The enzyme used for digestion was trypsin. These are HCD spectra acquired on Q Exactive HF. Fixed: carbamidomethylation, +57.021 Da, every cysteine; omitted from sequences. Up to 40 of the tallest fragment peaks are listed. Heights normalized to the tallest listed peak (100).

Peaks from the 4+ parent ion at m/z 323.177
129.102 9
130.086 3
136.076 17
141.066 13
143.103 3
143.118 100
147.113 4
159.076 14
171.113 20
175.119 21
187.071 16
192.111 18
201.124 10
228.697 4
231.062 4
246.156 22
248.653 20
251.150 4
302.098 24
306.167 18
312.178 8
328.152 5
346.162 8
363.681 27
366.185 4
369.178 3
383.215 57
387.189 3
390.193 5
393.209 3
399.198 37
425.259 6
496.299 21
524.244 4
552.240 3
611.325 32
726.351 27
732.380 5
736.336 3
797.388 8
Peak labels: y1 +R 175.119; y2 +H 312.178; y3 +I 425.259; y6 +GSY 732.380; b3 +AHH 346.162; b3-H2O 328.152; imm. Y 136.076
Proposed peptides: {"AHHIVGSYIHR": "90%"}
Formula: C58H88N20O14 | Theoretical neutral mass: 1288.6789 Da | Intensity explained: 11% | Stretches of unproven order: A1-H3, I4-V5, G6-Y8